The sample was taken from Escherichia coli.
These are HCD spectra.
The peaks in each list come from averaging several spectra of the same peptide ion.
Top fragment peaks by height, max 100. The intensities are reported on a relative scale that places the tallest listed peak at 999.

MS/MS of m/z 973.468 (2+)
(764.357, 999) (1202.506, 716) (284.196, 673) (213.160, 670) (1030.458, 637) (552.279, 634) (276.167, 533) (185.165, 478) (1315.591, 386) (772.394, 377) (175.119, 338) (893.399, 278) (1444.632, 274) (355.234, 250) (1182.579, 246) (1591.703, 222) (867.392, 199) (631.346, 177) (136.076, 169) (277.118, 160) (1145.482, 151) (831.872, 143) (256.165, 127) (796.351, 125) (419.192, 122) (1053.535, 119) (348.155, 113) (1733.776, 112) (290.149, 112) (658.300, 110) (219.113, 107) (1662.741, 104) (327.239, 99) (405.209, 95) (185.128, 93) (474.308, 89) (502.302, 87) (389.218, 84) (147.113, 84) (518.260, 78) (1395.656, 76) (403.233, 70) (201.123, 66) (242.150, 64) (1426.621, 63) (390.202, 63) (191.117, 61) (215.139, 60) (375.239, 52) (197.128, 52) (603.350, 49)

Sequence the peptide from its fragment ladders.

The precursor sits at m/z 973.468 with charge 2+, so the neutral mass is 1944.921 Da.

From the C-terminus, the y series, with water plus one proton (19.018) as its origin:
y1 175.119: +156.101 = R
y2 276.167: +101.048 = T
y3 405.209: +129.042 = E
y4 552.279: +147.070 = F
y6 764.357: +212.078 = tentatively D + P, order unknown
y7 893.399: +129.042 = E
y8 1030.458: +137.059 = H
y9 1145.482: +115.024 = D
y10 1202.506: +57.024 = G
y11 1315.591: +113.085 = L/I
y12 1444.632: +129.041 = E
y13 1591.703: +147.071 = F
y14 1662.741: +71.038 = A
y15 1733.776: +71.035 = A
MH+ minus the last y ion: 212.15 = tentatively L/I + V, order unknown

b series (read from the N-terminus; start 1.007, a proton):
b2 213.160: +212.153 = tentatively L/I + V, order unknown
b3 284.196: +71.036 = A
b4 355.234: +71.038 = A
b5 502.302: +147.068 = F
b6 631.346: +129.044 = E
b? 1053.535: +422.189 = a stretch that the mass alone does not identify
b? 1182.579: +129.044 = E

Partial sequence: [gap 212.153]AAFELGDHE[gap 212.078]FETR. Each L may be isoleucine.

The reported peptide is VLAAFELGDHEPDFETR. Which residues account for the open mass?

212.153 = VL (calculated 212.152)
212.078 = PD (calculated 212.080)
Its calculated mass is 1944.922 Da, and the precursor gives 1944.921.

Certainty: 99%
Annotated peaks: 175.12 = y1; 185.13 = internal LA; 185.17 = a2; 191.12 = internal AF-CO; 213.16 = b2; 219.11 = internal AF; 256.17 = internal LAA; 276.17 = y2; 277.12 = internal FE; 284.20 = b3; 290.15 = internal AAF; 327.24 = a4; 348.16 = internal AFE; 355.23 = b4; 390.20 = internal FEL; 403.23 = internal LAAF; 405.21 = y3; 419.19 = internal AAFE; 474.31 = a5; 502.30 = b5; 552.28 = y4; 603.35 = a6; 631.35 = b6; 658.30 = y11 2+; 764.36 = y6; 796.35 = y13 2+; 831.87 = y14 2+; 867.39 = y15 2+; 893.40 = y7; 1030.46 = y8; 1053.54 = b10; 1145.48 = y9; 1182.58 = b11; 1202.51 = y10; 1315.59 = y11; 1426.62 = y12-H2O; 1444.63 = y12; 1591.70 = y13; 1662.74 = y14; 1733.78 = y15